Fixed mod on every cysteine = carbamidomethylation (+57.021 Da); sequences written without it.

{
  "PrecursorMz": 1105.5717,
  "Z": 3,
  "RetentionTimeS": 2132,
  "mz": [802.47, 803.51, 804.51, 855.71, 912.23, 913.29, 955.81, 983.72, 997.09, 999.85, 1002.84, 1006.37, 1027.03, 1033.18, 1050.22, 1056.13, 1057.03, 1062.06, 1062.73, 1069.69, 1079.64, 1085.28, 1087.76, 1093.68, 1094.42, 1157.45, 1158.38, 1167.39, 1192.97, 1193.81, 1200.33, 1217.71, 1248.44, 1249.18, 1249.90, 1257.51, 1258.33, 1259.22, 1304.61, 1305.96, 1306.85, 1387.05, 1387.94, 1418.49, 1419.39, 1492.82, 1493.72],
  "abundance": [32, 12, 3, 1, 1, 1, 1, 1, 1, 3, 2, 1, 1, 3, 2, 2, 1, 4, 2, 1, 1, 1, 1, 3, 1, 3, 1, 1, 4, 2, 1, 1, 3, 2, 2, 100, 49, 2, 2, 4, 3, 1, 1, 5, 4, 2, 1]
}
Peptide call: DLEGKIIVDELKQEVISTSSKAEPPQCTSL - 90%
PTMs: only the fixed ones
Explained intensity: 55%
Source protein: Small ribosomal subunit protein RACK1 (RACK1, P63244)
Measured neutral mass: 3313.693 Da
Explained peaks: y7 802.47 | b21++ 1157.45 | b22++ +A 1192.97 | b23++ +E 1257.51 | b24++ +P 1305.96 | b26++ +PQ 1418.49 | b28+++ +CT 1033.18 | b23-H2O++ 1248.44

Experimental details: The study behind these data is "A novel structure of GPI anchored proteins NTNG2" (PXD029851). The biological source of the sample is Homo sapiens. Proteins were proteolysed with chymotrypsin. The spectra were recorded on LTQ Orbitrap Velos. The fragment scans are low resolution (about ±0.5 m/z).